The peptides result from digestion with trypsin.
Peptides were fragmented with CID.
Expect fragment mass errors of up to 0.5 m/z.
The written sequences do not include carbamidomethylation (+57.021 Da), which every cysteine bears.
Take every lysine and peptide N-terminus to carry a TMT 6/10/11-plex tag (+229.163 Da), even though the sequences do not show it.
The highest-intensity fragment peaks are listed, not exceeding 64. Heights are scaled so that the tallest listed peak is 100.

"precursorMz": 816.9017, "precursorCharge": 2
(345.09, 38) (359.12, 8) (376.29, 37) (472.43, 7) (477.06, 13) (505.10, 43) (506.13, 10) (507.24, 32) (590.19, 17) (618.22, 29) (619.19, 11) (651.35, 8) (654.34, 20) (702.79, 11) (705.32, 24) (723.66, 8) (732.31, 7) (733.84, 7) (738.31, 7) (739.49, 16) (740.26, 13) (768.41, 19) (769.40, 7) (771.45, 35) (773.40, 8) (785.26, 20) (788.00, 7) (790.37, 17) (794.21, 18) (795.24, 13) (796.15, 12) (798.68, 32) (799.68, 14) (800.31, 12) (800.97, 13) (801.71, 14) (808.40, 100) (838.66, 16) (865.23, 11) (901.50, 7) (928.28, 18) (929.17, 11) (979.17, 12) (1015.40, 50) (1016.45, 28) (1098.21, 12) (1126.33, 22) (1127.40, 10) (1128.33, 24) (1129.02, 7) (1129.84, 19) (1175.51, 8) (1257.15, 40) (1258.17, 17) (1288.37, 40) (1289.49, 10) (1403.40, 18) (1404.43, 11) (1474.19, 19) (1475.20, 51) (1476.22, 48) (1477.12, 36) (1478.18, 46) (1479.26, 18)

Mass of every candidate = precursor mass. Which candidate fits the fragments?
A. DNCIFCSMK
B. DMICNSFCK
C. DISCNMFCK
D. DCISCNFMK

Option D.

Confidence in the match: confident, 99%
Peak assignments:
  345.09 b1+
  359.12 y1-NH3+
  376.29 y1+
  477.06 a2+
  505.10 b2+
  506.13 b2+ isotope
  507.24 y2+
  590.19 a3+
  618.22 b3+
  619.19 b3+ isotope
  654.34 y3+
  705.32 b4+
  768.41 y4+
  769.40 y4+ isotope
  865.23 b5+
  928.28 y5+
  929.17 y5+ isotope
  979.17 b6+
  1015.40 y6+
  1016.45 y6+ isotope
  1126.33 b7+
  1127.40 b7+ isotope
  1128.33 y7+
  1288.37 y8+
  1289.49 y8+ isotope